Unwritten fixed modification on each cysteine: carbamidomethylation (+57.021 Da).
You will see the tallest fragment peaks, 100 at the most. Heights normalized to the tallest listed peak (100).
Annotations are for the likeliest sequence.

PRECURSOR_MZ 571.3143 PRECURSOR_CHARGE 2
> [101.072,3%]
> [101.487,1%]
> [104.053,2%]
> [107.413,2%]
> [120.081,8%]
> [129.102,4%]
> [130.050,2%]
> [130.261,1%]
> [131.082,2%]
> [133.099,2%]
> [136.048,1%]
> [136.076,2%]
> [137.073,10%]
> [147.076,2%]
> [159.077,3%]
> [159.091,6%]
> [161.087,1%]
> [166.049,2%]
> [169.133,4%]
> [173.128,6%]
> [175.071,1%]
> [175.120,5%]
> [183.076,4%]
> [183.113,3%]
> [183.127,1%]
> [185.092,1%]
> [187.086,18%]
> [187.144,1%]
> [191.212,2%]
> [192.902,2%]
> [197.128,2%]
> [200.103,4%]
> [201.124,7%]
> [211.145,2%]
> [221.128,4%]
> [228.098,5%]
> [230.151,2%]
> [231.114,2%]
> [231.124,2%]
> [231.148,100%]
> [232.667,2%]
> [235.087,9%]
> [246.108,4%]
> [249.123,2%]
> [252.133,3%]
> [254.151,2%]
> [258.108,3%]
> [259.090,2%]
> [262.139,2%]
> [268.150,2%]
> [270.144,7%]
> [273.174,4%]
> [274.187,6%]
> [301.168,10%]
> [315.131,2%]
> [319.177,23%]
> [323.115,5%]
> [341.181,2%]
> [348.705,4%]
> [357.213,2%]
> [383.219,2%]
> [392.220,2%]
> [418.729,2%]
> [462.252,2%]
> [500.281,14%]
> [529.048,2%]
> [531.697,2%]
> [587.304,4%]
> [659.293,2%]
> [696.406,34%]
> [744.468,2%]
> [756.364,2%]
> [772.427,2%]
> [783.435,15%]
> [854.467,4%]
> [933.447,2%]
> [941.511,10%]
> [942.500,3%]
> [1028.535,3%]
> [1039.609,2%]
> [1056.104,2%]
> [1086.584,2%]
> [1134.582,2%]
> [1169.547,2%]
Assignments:
696.406: y6
783.435: y7
500.281: y4
941.511: y9
201.124: b2
270.144: b3-H2O
274.187: y2
173.128: a2
228.098: int. SSA-H2O
175.120: y1
854.467: y8
246.108: int. SSA
348.705: y6++
1028.535: y10
183.113: b2-H2O
341.181: b4-H2O
462.252: y9-H2O++
392.220: y7++
418.729: y8-H2O++
383.219: y7-H2O++
Shortlist:
  LSSASPVPEVR (firm)
Precursor error: +0.1 ppm; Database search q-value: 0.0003; Neutral mass: 1140.614 Da; Residues the ladder does not order: P6-V7, P8-E9

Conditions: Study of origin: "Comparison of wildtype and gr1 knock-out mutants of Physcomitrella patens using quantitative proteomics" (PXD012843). Sample: Physcomitrium patens. Recorded for this sample: material: protonema; treatment: high light; time: 1 h; mixed genotypes: wild type background (plastid roGFP2 sensor line) and gr1 knockout. Protease for the digest: trypsin. Instrument = Q Exactive; fragmentation = HCD.